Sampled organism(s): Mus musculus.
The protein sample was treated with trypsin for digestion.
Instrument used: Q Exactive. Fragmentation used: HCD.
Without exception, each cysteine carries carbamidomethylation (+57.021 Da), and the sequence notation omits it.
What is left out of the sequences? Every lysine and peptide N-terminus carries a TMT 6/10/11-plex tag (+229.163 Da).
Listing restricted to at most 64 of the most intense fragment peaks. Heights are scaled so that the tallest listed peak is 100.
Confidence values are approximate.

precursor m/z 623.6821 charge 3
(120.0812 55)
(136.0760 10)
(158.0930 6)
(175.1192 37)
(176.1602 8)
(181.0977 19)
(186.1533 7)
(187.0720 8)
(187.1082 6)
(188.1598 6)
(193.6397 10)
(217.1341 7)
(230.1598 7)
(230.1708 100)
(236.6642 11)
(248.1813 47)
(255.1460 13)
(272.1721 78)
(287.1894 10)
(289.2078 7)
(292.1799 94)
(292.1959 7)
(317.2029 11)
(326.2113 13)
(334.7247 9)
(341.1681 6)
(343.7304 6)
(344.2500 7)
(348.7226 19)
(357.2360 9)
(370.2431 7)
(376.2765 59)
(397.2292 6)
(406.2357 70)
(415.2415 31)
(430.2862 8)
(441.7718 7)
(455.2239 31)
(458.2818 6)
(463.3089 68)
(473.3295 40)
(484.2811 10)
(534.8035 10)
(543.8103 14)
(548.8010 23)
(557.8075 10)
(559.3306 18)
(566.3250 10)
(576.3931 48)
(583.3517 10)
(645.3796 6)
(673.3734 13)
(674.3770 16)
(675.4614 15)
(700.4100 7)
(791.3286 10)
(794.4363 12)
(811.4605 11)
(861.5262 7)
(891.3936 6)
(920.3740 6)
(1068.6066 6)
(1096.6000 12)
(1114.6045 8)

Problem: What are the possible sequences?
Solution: RNT(+79.97)LDVGEVLSK
Certainty: 99%

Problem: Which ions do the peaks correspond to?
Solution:
- 376.2765: y1 +K
- 463.3089: y2 +S
- 576.3931: y3 +L
- 675.4614: y4 +V
- 861.5262: y6 +GE
- 193.6397: b1^2+ +R
- 341.1681: b3^2+ +NT(+79.97)
- 455.2239: b5^2+ +LD
- 583.3517: b3-H3PO4
- 292.1799: b3-H3PO4^2+
- 348.7226: b4-H3PO4^2+
- 811.4605: b5-H3PO4
- 406.2357: b5-H3PO4^2+
- 484.2811: b7-H3PO4^2+
- 1096.6000: b8-H3PO4
- 548.8010: b8-H3PO4^2+
- 230.1708: cleaved tag

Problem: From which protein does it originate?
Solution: Arf-GAP with GTPase, ANK repeat and PH domain-containing protein 1 (Agap1, E9Q3K3), residues 194 to 205.

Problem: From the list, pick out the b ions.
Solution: b1, b3 and b5.

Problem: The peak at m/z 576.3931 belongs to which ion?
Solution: At m/z 576.3931: y3, corresponding to the last 3 residues (LSK), charge 1+.

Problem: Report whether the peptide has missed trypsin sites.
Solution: Yes: after R1 (1 in all).